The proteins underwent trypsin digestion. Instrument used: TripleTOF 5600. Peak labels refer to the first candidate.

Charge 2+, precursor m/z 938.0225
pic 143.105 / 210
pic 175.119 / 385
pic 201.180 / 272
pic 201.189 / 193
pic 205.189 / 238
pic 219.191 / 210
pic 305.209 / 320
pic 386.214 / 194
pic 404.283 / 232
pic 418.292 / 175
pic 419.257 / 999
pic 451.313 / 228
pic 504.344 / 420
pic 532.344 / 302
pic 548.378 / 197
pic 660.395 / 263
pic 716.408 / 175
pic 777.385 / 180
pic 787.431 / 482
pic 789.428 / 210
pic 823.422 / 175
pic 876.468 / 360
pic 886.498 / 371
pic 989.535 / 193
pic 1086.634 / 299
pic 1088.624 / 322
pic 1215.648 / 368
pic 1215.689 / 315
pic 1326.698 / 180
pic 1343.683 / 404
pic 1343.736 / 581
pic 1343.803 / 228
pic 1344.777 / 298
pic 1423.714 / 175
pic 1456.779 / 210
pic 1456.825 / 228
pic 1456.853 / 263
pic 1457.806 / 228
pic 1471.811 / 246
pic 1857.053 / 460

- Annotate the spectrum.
  175.119 -> y1, 716.408 -> y7, 787.431 -> y8, 886.498 -> y9, 1086.634 -> y11, 1215.689 -> y12, 1343.736 -> y13, 1456.825 -> y14, 419.257 -> b1, 532.344 -> b2, 660.395 -> b3, 789.428 -> b4, 876.468 -> b5, 1088.624 -> b7, 386.214 -> y4-H2O, 1326.698 -> y13-NH3, 504.344 -> a2

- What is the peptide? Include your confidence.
  (itraq8)-NIQESIVANVVSAAR, 99%